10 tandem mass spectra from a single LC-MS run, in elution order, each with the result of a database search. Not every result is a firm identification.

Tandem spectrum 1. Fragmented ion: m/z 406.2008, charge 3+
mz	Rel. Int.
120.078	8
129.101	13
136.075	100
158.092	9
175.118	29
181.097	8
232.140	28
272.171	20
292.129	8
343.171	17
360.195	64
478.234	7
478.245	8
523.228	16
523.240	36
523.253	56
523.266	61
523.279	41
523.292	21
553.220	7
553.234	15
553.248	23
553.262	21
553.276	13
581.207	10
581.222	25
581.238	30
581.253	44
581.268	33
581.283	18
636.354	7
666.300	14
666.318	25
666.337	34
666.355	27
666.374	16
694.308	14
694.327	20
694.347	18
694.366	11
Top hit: RYGTCIYQGR, good, 90%
Assignments:
136.075 → imm. Y
360.195 → y3
523.266 → y4
581.253 → b5
666.337 → a6
175.118 → y1
232.140 → y2
694.327 → b6
343.171 → y3-NH3
158.092 → y1-NH3
478.245 → b4
636.354 → y5

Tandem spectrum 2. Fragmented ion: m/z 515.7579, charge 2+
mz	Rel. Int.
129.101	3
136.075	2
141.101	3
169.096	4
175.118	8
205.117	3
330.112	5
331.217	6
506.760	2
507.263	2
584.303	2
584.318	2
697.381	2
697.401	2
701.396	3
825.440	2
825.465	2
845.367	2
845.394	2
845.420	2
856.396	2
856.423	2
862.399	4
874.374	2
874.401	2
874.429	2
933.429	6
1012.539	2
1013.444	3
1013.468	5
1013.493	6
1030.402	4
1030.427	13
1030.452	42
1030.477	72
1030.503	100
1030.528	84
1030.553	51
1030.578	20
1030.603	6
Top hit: PAC[+58.0055]IAGERR, tentative, 50%
Assignments:
1030.503 → prec
175.118 → y1
331.217 → y2
330.112 → b3
169.096 → b2
862.399 → y7
141.101 → a2
701.396 → y6
845.394 → y7-NH3
856.396 → b8

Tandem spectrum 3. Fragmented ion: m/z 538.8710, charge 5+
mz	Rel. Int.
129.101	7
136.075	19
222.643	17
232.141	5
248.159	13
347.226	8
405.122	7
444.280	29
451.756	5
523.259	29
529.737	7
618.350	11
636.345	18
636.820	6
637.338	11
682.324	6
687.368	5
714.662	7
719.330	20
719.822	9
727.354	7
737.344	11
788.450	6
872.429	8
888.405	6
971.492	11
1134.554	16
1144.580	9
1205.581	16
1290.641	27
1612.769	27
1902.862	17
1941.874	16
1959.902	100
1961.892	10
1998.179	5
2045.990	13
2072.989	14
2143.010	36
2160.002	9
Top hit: ADYEKHKVYACEVTHQGLSSPVTK, good, 90%
Assignments:
1959.902 → b17
2143.010 → b19-NH3
444.280 → y4
719.330 → b12^2
136.075 → imm. Y
222.643 → y4^2
1902.862 → b16
1205.581 → b10
1134.554 → b9
1941.874 → b17-H2O
2072.989 → b18
248.159 → y2
971.492 → b8
618.350 → y6
2160.002 → b19
347.226 → y3
872.429 → b7
129.101 → y1-H2O
788.450 → y8

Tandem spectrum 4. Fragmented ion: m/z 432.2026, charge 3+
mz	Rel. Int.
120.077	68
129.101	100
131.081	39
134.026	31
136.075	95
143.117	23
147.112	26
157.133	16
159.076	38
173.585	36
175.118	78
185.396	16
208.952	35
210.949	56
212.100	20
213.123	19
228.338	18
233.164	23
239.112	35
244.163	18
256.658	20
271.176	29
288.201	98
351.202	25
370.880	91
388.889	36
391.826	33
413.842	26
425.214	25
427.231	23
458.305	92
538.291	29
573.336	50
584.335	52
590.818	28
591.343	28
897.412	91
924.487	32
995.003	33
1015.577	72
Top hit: GTTHC[+58.0055]YDGLLR with an M+1 precursor, good, 90%
Assignments:
288.201 → y2
136.075 → imm. Y
458.305 → y4
897.412 → y7
175.118 → y1
573.336 → y5
131.081 → a2
159.076 → b2
271.176 → y2-NH3

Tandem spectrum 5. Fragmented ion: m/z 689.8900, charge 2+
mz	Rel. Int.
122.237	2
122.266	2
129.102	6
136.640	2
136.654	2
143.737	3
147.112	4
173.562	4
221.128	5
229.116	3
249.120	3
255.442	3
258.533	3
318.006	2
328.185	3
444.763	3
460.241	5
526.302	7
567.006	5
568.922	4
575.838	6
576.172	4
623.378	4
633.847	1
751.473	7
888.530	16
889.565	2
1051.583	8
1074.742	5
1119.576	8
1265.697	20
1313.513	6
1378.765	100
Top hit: IDVYHKYSLIK, firm, 99%
Matched intensity: 78%
Specificity: one end was not made by the enzyme
Stretches of unproven order: S8-L9
Assignments:
1378.765 → prec
1265.697 → y10
888.530 → y7
1051.583 → y8
1119.576 → b9
526.302 → y8^2
751.473 → y6
129.102 → y1-H2O
575.838 → y9^2
460.241 → b7^2
623.378 → y5
147.112 → y1
444.763 → y7^2
229.116 → b2
328.185 → b3

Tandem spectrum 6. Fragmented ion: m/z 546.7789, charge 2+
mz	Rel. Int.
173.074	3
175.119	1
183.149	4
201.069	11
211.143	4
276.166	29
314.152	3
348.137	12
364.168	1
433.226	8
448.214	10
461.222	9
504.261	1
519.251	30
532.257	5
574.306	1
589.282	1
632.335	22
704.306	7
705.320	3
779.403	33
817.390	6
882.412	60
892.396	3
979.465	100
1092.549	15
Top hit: IPCFLAGDTR, good, 90%
Assignments:
979.465 → y9
882.412 → y8
779.403 → y7
519.251 → y5
276.166 → y2
632.335 → y6
1092.549 → prec
348.137 → int PCF
201.069 → int PC
448.214 → y4
461.222 → b4
433.226 → a4
817.390 → b8
532.257 → int PCFLA
211.143 → b2
183.149 → a2
314.152 → b3
173.074 → int PC-CO
574.306 → b5
175.119 → y1
589.282 → int PCFLAG
364.168 → int CFL

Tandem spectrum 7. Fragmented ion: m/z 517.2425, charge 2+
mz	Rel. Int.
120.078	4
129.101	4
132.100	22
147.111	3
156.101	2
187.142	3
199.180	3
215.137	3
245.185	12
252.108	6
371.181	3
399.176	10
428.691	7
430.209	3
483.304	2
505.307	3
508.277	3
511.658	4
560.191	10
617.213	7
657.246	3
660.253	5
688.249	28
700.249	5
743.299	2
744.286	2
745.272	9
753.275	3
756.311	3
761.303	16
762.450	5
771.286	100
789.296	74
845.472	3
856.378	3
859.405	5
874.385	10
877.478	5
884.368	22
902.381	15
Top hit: GGHFC[+58.0055]GATLI, good, 90%
Assignments:
771.286 → b8-H2O
789.296 → b8
688.249 → b7
884.368 → b9-H2O
132.100 → y1
761.303 → a8
902.381 → b9
245.185 → y2
560.191 → b5
399.176 → b4
874.385 → a9
617.213 → b6
252.108 → b3
660.253 → a7
215.137 → int TL
187.142 → int TL-CO
371.181 → a4

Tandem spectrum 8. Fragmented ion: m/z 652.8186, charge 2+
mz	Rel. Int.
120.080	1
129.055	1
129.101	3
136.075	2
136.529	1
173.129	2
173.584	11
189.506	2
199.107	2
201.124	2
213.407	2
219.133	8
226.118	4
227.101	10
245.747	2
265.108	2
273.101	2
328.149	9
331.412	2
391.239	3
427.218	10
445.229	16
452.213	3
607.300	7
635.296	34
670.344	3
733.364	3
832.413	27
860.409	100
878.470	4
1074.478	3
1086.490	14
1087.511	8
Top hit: RFC[+58.0055]GLPQPETV, fair, 65%
Assignments:
860.409 → b7
635.296 → b5
832.413 → a7
445.229 → y4
1086.490 → b9
427.218 → y4-H2O
227.101 → int PE
328.149 → int PET
219.133 → y2
607.300 → a5
226.118 → int PQ
452.213 → int PQPE
670.344 → y6
201.124 → y2-H2O
199.107 → int PE-CO
120.080 → imm. F

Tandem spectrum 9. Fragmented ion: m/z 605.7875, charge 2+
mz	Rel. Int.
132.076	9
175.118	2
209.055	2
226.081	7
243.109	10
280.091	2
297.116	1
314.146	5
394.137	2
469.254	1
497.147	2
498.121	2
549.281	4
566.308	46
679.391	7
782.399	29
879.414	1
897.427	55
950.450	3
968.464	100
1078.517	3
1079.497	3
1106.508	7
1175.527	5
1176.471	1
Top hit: NQADCIPFFR, good, 90%
Assignments:
968.464 → y8
897.427 → y7
566.308 → y4
782.399 → y6
243.109 → b2
679.391 → y5
226.081 → b2-NH3
314.146 → b3
549.281 → y4-NH3
1079.497 → y9-NH3
950.450 → y8-H2O
1078.517 → y9-H2O
175.118 → y1
297.116 → b3-NH3
879.414 → y7-H2O
469.254 → y3

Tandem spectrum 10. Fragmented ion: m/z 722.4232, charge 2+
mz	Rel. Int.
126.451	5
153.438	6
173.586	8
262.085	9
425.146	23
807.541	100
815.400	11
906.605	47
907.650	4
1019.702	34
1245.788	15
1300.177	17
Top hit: M[Oxidation]NYIVPILVLPR, good, 90%
Matched intensity: 76%
Specificity: one end was not made by the enzyme
Stretches of unproven order: M1-N2, P6-R12
Assignments:
807.541 → y7
906.605 → y8
1019.702 → y9
425.146 → b3
262.085 → b2

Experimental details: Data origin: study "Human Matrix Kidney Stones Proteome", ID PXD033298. The sample originates from Homo sapiens. Proteomic characterisation of human kidney matrix stones to describe their protein composition. Three stones from patients with nephrolithiasis were each analysed in up to three technical replicate LC-MS/MS runs, without a comparison group. Conditions of this sample: material: kidney matrix stone; clinical group: nephrolithiasis; extract: guanidine HCl/EDTA protein extract, tryptic digest. Proteolysis was carried out with trypsin. Analysis was carried out on Orbitrap Fusion.